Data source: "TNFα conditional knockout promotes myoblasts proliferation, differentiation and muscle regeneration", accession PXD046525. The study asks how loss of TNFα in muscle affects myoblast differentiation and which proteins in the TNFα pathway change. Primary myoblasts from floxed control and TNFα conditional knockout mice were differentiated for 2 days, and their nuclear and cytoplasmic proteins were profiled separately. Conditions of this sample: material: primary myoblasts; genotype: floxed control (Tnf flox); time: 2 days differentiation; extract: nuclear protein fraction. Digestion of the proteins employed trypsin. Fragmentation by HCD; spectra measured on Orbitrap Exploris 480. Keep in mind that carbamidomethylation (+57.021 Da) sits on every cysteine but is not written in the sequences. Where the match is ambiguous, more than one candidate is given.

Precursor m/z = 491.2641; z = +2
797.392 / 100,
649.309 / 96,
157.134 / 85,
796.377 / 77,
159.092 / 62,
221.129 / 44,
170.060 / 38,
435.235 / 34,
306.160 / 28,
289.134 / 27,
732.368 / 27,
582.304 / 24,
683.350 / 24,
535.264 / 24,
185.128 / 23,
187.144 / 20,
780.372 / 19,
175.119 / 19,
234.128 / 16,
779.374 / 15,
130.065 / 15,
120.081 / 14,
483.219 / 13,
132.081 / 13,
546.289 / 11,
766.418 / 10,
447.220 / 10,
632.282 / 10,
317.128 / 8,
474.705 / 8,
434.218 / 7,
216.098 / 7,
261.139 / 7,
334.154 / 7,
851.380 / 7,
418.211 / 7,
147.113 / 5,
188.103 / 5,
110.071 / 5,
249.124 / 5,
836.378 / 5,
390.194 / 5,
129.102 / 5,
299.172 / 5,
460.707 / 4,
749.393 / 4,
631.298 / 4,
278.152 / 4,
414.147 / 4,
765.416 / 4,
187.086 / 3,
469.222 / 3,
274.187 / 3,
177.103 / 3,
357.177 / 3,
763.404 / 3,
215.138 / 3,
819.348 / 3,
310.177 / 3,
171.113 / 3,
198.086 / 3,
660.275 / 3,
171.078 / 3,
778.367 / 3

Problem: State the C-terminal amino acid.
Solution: Arginine, i.e. R.

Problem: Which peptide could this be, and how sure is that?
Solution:
- AINTFPYR (99%)

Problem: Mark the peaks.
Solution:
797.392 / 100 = y6+,
649.309 / 96 = unassigned,
157.134 / 85 = a2+,
796.377 / 77 = unassigned,
159.092 / 62 = unassigned,
221.129 / 44 = unassigned,
170.060 / 38 = unassigned,
435.235 / 34 = y3+,
306.160 / 28 = unassigned,
289.134 / 27 = unassigned,
732.368 / 27 = unassigned,
582.304 / 24 = y4+,
683.350 / 24 = y5+,
535.264 / 24 = unassigned,
185.128 / 23 = b2+,
187.144 / 20 = unassigned,
780.372 / 19 = y6-NH3+,
175.119 / 19 = y1+,
234.128 / 16 = unassigned,
779.374 / 15 = unassigned,
130.065 / 15 = unassigned,
120.081 / 14 = imm. F,
483.219 / 13 = unassigned,
132.081 / 13 = unassigned,
546.289 / 11 = unassigned,
766.418 / 10 = unassigned,
447.220 / 10 = unassigned,
632.282 / 10 = unassigned,
317.128 / 8 = unassigned,
474.705 / 8 = unassigned,
434.218 / 7 = unassigned,
216.098 / 7 = unassigned,
261.139 / 7 = unassigned,
334.154 / 7 = unassigned,
851.380 / 7 = unassigned,
418.211 / 7 = y3-NH3+,
147.113 / 5 = unassigned,
188.103 / 5 = unassigned,
110.071 / 5 = unassigned,
249.124 / 5 = unassigned,
836.378 / 5 = unassigned,
390.194 / 5 = y6-H2O++,
129.102 / 5 = unassigned,
299.172 / 5 = b3+,
460.707 / 4 = unassigned,
749.393 / 4 = unassigned,
631.298 / 4 = unassigned,
278.152 / 4 = unassigned,
414.147 / 4 = unassigned,
765.416 / 4 = unassigned,
187.086 / 3 = unassigned,
469.222 / 3 = unassigned,
274.187 / 3 = unassigned,
177.103 / 3 = unassigned,
357.177 / 3 = unassigned,
763.404 / 3 = unassigned,
215.138 / 3 = unassigned,
819.348 / 3 = unassigned,
310.177 / 3 = unassigned,
171.113 / 3 = unassigned,
198.086 / 3 = unassigned,
660.275 / 3 = unassigned,
171.078 / 3 = unassigned,
778.367 / 3 = unassigned